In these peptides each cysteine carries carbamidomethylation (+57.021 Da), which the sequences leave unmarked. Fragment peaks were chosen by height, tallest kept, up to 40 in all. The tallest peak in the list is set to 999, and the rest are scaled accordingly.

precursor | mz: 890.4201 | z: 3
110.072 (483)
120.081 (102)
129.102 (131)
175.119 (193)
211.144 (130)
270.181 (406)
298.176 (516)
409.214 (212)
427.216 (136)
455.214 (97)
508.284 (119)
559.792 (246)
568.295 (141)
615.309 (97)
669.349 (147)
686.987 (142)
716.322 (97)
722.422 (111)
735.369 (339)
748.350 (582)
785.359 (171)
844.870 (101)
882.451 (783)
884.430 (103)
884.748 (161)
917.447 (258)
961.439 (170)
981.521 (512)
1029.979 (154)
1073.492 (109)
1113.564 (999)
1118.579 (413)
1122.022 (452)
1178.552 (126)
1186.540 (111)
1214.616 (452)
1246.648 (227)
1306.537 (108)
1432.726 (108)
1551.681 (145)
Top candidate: (fo)-LGVEPSHDDCVSVQHVCTIVSFR
Certainty: 0.80
Lower-ranked matches: none close
Peak assignments: 110.072 (imm. H), 120.081 (imm. F), 175.119 (y1), 270.181 (a3), 298.176 (b3), 409.214 (y3), 427.216 (b4), 508.284 (y4), 559.792 (y9++), 615.309 (y10-NH3++), 722.422 (y6), 844.870 (b15++), 882.451 (y7), 884.748 (precursor-NH3+++), 961.439 (y16++), 981.521 (y8), 1029.979 (y17++), 1073.492 (y18++), 1118.579 (y9), 1122.022 (y19++), 1186.540 (y20++), 1246.648 (y10), 1306.537 (b12-H2O), 1432.726 (y12), 1551.681 (b14)

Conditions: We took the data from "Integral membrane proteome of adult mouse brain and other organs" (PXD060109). Species sampled: Mus musculus. Sample conditions: genotype: wild type; material: forebrain; extract: integral membrane fraction (carbonate-extracted); time: adult. Digestion protease: trypsin.